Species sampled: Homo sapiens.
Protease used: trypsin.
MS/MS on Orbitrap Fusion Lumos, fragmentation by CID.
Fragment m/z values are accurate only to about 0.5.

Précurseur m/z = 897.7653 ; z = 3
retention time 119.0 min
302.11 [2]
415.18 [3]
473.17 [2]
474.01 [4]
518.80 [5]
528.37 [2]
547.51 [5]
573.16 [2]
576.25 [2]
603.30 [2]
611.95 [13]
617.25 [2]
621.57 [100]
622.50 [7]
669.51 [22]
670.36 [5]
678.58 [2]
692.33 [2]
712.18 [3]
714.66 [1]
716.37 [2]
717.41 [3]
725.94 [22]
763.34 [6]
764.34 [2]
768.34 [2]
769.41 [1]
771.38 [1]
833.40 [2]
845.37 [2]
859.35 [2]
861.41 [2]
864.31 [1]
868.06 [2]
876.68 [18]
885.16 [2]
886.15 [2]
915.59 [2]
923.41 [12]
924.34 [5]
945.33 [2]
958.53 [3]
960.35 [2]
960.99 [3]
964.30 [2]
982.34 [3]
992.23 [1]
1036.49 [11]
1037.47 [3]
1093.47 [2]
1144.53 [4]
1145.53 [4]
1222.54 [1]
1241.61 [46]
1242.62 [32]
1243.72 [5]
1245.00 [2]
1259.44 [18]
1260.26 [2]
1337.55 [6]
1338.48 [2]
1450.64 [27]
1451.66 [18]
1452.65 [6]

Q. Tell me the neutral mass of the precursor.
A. Evaluating 3 × (m/z − 1.00728) gives 2690.274 Da.

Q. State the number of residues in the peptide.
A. Length: 21 residues.

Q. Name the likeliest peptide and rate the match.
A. (tmt)-WM(ox)EAC(cam)LGEDLPPTTELEEGLR (0.98)

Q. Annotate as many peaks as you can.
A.
mz,ion
302.11,y5^2+
603.30,y5
611.95,b8^2+
621.57,y11^2+
669.51,b9^2+ or y12-17^2+
692.33,b3
725.94,b10^2+
763.34,b4
764.34,b4 iso1
845.37,y7
876.68,y16-17^2+
923.41,b5
924.34,b5 iso1
1036.49,b6
1037.47,b6 iso1
1093.47,b7
1144.53,y10
1222.54,b8
1241.61,y11
1242.62,y11 iso1
1259.44,b20^2+
1337.55,b9
1338.48,b9 iso1
1450.64,b10
1451.66,b10 iso1